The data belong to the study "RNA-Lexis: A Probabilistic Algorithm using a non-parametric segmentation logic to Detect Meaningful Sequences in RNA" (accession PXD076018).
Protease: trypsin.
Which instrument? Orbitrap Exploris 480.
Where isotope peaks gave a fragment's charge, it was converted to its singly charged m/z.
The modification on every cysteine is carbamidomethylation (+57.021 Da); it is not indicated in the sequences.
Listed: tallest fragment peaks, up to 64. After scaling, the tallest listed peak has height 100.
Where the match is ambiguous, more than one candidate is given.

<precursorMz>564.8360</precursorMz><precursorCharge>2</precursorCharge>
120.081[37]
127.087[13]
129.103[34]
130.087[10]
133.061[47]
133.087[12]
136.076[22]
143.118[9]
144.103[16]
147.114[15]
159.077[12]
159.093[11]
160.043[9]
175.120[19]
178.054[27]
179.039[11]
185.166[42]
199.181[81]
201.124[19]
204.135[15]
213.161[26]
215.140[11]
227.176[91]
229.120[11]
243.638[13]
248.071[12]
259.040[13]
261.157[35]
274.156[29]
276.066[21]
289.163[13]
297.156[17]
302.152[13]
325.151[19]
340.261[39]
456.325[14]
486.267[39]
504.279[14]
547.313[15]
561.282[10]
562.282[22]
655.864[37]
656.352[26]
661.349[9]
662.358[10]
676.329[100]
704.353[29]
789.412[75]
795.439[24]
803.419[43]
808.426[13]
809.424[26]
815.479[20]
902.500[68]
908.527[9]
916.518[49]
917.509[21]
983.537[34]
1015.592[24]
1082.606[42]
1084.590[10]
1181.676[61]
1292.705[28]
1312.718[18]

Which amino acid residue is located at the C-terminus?
K, lysine.

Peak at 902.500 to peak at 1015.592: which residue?
Subtraction gives 113.092, which matches the residue mass of leucine or isoleucine (L/I) (113.084).

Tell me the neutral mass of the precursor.
First m/z − 1.00728, then × 2: 1127.657 Da.

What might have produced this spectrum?
IILIGDSNVGK
Posterior probability: 99%

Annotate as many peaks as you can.
y1 = 147.11, y2 = 204.14, y5 = 504.28, y7 = 676.33, y8 = 789.41, y9 = 902.50, y10 = 1015.59, b2 = 227.18, b3 = 340.26, y1-H2O = 129.10, y1-NH3 = 130.09, y5-H2O = 486.27, y5-H2O 2+ = 243.64, a2 = 199.18